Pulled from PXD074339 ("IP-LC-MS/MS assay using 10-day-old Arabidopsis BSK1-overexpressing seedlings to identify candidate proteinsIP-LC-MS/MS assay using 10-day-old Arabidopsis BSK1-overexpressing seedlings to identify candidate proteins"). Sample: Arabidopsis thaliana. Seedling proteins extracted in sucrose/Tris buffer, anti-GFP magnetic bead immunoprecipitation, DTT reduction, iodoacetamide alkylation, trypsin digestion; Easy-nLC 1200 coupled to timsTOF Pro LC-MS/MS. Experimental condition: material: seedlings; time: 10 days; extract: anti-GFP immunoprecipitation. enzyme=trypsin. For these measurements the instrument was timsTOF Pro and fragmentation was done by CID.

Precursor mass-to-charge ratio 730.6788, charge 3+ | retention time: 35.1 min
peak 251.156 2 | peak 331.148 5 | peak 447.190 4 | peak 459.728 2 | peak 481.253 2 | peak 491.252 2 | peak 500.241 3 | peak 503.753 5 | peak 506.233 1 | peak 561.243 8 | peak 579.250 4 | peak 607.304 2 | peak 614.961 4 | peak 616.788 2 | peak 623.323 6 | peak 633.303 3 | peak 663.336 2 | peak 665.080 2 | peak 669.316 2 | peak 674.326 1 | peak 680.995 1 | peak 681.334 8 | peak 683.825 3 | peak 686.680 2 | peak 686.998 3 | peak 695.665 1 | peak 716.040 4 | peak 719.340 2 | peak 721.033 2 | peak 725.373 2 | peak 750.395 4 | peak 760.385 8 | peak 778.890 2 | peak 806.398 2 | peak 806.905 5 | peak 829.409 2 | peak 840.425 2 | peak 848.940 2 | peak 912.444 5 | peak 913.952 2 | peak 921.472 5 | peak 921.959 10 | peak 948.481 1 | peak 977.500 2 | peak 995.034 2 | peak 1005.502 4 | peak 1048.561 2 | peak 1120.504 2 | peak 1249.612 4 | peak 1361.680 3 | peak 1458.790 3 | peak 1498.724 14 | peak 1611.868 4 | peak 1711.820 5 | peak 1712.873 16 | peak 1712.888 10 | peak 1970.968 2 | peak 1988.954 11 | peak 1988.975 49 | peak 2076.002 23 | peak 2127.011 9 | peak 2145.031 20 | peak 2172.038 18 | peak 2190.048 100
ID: [Carbamidomethyl]-GSFETIHIQDSTGHEFATR - 75%
Observed mass: 2189.015 Da
Ions assigned: 331.15: b3-H2O, 459.73: y8(2+), 561.24: b5-H2O, 579.25: b5, 623.32: y5, 674.33: b6-H2O, 681.33: y12(2+), 760.39: y6, 806.40: y14(2+), 829.41: b7, 912.44: y16-H2O(2+), 1005.50: y9, 1120.50: y10, 1361.68: y12, 1498.72: y13, 1712.87: y15, 1970.97: y17-H2O, 1988.95: y17, 2076.00: y18, 2190.05: precursor